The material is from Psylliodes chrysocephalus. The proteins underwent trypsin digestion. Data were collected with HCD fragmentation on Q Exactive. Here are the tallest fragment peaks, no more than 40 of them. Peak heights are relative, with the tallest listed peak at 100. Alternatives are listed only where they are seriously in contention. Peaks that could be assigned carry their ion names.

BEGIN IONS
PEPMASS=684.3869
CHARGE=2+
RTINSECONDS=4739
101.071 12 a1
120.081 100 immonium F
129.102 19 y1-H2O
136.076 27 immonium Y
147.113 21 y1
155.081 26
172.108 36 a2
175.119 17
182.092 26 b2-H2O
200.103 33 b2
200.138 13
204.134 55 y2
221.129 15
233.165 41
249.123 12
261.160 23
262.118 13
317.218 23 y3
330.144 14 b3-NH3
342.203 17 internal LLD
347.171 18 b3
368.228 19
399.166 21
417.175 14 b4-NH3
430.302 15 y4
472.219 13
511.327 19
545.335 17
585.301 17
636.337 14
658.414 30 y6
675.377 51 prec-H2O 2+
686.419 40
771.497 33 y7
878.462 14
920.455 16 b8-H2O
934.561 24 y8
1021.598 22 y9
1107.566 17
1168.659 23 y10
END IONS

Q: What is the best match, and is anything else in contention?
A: QAFSYLLDLIGK
Confidence: probable, 90%
Other possibilities: none found

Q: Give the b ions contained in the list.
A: b2 and b3.

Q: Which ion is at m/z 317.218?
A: m/z 317.218 is labelled y3, which refers to the last 3 residues (IGK), charge 1+.

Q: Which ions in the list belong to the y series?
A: y1, y2, y3, y4, y6, y7, y8, y9 and y10.